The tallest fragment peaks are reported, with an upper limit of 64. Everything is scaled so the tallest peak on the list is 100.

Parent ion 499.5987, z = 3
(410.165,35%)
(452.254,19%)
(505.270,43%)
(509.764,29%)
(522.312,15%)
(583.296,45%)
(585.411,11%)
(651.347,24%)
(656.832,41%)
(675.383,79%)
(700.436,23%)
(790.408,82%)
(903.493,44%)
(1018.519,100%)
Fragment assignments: 452.254 = y8++; 505.270 = y4; 509.764 = y9++; 583.296 = y10++; 656.832 = y11++; 675.383 = y6; 790.408 = y7; 903.493 = y8; 1018.519 = y9
Top hit: ALFFDLDGISDRK
Posterior probability: 99%
Other candidates: none close
Modified residues: none
Monoisotopic mass: 1495.7671 Da
Intensity explained: 82%
Backbone bonds with an ion: 7 of 12
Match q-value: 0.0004
Observed mass: 1495.774 Da

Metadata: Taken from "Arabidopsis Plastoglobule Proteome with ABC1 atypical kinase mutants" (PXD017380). The sample analysed here came from Arabidopsis thaliana. Recorded for this sample: strain: Col-0; time: 2.5 weeks growth; medium: soil, 16 hour photoperiod. The proteins had been digested by trypsin. Instrument of acquisition: Q Exactive.